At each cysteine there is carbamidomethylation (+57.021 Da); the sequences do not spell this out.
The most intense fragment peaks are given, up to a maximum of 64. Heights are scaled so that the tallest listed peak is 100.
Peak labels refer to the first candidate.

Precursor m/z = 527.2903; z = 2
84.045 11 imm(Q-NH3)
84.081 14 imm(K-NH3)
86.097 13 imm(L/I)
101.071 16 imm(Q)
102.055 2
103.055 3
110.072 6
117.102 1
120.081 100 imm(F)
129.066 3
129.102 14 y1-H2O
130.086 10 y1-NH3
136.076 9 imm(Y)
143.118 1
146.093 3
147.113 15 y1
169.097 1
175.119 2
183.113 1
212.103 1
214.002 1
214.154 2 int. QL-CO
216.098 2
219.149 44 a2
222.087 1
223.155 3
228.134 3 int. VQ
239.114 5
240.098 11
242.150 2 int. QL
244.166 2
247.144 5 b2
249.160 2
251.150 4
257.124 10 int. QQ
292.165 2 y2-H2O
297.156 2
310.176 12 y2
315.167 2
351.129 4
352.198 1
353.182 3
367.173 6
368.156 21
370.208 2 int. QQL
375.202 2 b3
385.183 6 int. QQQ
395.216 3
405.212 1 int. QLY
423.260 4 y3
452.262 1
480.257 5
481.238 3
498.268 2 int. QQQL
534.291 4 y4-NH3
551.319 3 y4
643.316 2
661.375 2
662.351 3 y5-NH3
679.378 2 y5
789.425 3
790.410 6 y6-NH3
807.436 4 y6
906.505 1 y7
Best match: FVQQQLYK
Posterior probability: 99%
Error: +0.5 ppm
Explained intensity: 74%
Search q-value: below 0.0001
Species: Staphylococcus aureus
Order not fixed by the main ion series: none

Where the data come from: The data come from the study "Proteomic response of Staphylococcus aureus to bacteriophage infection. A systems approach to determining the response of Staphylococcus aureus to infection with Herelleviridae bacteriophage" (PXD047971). The origin of the sample is Staphylococcus aureus. Sample details: strain: SA191REV (sequence type 239); material: cells; medium: LB. Enzyme used for proteolysis: trypsin. Data were collected on Q Exactive HF.